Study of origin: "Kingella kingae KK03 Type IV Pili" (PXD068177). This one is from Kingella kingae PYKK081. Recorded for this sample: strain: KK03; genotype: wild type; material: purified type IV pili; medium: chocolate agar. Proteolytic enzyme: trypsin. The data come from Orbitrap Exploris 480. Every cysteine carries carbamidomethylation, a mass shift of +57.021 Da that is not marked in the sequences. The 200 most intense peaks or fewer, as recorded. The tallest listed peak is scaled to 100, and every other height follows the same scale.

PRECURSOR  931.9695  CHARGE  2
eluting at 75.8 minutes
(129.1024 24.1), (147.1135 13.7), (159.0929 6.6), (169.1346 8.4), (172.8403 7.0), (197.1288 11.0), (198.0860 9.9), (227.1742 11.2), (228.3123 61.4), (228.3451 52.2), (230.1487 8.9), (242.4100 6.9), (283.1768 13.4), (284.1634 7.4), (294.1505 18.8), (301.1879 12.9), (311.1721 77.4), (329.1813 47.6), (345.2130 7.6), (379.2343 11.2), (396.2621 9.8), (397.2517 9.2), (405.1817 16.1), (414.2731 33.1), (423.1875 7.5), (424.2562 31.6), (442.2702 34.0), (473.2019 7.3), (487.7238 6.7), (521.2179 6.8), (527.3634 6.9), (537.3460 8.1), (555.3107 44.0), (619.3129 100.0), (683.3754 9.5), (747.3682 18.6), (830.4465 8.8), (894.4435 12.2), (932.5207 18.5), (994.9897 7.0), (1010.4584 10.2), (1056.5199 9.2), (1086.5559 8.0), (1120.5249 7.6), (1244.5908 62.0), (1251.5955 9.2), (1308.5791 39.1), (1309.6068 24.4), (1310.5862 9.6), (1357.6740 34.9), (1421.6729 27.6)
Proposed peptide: LGGTIIGNQDFGAPVEM[Oxidation]K
How sure: 99%
Formula: C81H131N21O27S | Error: +0.0 ppm | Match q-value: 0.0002 | From protein: Hemoglobin-haptoglobin-utilization protein (NCTC10529_01094, A0AAX2J343) | Location: 239-256 | Protein's organism: Kingella kingae | Observed mass: 1861.924 Da | Order taken from the database: L1-T4, G7-D10, G12-A13, P14-V15
Annotated peaks:
* 129.1024 = y1-H2O
* 147.1135 = y1
* 169.1346 = PV-CO internal
* 197.1288 = PV internal
* 227.1742 = II internal
* 230.1487 = y2-CH4SO
* 294.1505 = y2
* 301.1879 = a4
* 311.1721 = b4-H2O
* 329.1813 = b4
* 405.1817 = y3-H2O
* 414.2731 = a5
* 423.1875 = y3
* 424.2562 = b5-H2O
* 442.2702 = b5
* 537.3460 = b6-H2O
* 555.3107 = y5-CH4SO
* 619.3129 = y5
* 683.3754 = y7-CH4SO
* 747.3682 = y7
* 830.4465 = y8-CH4SO
* 894.4435 = y8
* 1244.5908 = y12-CH4SO
* 1308.5791 = y12
* 1357.6740 = y13-CH4SO
* 1421.6729 = y13